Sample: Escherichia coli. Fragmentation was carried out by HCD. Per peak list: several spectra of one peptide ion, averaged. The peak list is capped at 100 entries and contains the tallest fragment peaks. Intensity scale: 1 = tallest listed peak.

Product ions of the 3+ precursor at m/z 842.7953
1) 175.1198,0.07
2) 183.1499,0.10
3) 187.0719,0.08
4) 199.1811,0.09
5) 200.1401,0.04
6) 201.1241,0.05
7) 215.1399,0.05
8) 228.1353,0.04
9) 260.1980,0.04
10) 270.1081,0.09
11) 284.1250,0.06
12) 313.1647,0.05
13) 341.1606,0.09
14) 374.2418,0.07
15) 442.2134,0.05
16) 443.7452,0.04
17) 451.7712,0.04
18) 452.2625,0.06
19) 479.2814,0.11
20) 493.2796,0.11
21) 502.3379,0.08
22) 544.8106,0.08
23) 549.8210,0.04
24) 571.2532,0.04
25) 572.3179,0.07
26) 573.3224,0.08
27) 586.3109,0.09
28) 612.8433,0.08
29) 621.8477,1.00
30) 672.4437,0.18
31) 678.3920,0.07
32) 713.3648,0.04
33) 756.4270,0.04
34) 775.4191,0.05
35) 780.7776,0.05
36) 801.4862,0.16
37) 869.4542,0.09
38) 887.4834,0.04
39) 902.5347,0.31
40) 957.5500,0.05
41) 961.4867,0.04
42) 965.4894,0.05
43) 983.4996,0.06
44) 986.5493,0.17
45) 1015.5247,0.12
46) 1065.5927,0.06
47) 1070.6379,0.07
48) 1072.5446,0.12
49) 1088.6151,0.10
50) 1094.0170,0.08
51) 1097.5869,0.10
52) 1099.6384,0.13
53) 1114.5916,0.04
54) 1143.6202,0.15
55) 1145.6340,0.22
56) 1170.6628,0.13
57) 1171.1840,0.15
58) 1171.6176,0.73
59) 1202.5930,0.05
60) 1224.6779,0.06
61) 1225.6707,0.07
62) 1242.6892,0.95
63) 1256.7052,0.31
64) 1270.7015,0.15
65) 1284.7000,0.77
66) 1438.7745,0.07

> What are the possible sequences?
GEPLSFRLDGVIPGWTEGLKNIK
P(correct): 99%

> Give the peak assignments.
260.1980 -> y2; 374.2418 -> y3; 502.3379 -> y4; 672.4437 -> y6; 801.4862 -> y7; 902.5347 -> y8; 451.7712 -> y8++; 1088.6151 -> y9; 544.8106 -> y9++; 1145.6340 -> y10; 573.3224 -> y10++; 1242.6892 -> y11; 621.8477 -> y11++; 678.3920 -> y12++; 1065.5927 -> y19++; 1170.6628 -> y21++; 780.7776 -> y21+++; 187.0719 -> b2; 284.1250 -> b3; 1015.5247 -> b9; 1072.5446 -> b10; 1171.6176 -> b11; 586.3109 -> b11++; 1284.7000 -> b12; 1438.7745 -> b14; 1224.6779 -> y11-H2O; 1225.6707 -> y11-NH3; 612.8433 -> y11-H2O++; 1143.6202 -> a11; 1256.7052 -> a12; 200.1401 -> internal NI-CO; 201.1241 -> internal LS; 228.1353 -> internal NI; 341.1606 -> internal PGW; 442.2134 -> internal PGWT; 571.2532 -> internal PGWTE; 1171.1840 -> y21++ 13C